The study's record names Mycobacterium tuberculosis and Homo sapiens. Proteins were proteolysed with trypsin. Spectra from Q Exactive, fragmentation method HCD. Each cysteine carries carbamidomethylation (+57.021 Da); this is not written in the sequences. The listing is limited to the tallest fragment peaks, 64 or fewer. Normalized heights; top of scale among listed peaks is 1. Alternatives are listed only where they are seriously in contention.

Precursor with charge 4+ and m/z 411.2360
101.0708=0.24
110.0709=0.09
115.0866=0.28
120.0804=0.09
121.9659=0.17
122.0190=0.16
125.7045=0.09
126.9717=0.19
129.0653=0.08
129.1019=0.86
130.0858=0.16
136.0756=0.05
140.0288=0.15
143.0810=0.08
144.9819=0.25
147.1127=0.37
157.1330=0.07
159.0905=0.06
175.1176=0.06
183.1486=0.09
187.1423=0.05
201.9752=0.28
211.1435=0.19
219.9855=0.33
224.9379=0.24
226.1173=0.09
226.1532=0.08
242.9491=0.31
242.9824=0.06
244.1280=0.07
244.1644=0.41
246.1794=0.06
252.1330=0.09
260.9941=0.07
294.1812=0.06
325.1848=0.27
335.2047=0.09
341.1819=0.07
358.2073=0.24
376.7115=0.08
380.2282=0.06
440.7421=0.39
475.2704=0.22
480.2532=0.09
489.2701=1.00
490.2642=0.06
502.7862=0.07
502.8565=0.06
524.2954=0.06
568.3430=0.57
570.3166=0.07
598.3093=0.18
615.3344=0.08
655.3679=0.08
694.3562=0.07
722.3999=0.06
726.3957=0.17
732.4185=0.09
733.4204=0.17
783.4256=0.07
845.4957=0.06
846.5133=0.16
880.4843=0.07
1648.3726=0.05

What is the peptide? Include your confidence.
ACRPIKPPGPPINPK (prob. 0.98)

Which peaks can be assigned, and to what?
y1-H2O = 129.1019; y1-NH3 = 130.0858; y1 = 147.1127; y2-H2O = 226.1532; y2 = 244.1644; int PPG = 252.1330; int PIN = 325.1848; y3-NH3 = 341.1819; y3 = 358.2073; int KPPG = 380.2282; b9^2+ = 489.2701; y14^3+ = 524.2954; y5 = 568.3430; a5 = 570.3166; b5 = 598.3093; b6 = 726.3957

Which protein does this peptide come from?
Titin (TTN, Q8WZ42, Homo sapiens), residues 18724 to 18738.

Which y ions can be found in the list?
y1, y2, y3, y5 and y14.

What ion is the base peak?
m/z 489.2701 is b9^2+: the first 9 residues (ACRPIKPPG), charge 2+.